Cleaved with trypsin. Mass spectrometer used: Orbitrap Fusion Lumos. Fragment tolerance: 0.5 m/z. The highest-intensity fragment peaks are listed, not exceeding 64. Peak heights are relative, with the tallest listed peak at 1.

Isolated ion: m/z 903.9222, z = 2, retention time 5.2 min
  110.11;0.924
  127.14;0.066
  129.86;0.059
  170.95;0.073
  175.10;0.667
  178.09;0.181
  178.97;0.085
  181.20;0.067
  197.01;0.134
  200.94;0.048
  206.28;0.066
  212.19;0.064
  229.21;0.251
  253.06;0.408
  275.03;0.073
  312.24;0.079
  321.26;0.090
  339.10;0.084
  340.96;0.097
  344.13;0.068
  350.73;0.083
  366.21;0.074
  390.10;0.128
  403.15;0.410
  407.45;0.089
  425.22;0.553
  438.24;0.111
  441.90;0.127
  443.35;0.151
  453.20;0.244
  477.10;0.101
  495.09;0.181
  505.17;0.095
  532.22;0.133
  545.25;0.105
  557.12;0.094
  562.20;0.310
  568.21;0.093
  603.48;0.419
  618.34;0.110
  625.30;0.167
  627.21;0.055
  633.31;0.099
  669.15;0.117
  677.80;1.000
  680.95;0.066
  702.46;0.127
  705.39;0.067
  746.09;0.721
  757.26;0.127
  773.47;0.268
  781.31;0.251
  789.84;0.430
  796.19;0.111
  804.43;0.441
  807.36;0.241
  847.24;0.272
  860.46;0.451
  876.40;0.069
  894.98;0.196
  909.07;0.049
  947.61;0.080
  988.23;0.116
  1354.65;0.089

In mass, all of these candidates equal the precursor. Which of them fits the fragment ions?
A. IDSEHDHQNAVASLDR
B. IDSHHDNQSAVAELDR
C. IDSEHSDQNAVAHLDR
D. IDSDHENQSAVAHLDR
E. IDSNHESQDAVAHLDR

IDSHHDNQSAVAELDR, candidate B. Matched ions (b and y): 7 for A, 18 for B, 10 for C, 9 for D and 8 for E.

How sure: 99%
Peaks accounted for:
110.11  immonium H
175.10  y1
200.94  a2
212.19  b2-NH3
229.21  b2
403.15  y3
425.22  a4
453.20  b4
495.09  y9++
532.22  y4
562.20  a5
603.48  y5
677.80  y12++
702.46  y6
705.39  b6
773.47  y7
789.84  y14++
847.24  y15++
860.46  y8
894.98  precursor-H2O++
947.61  b8
1354.65  y12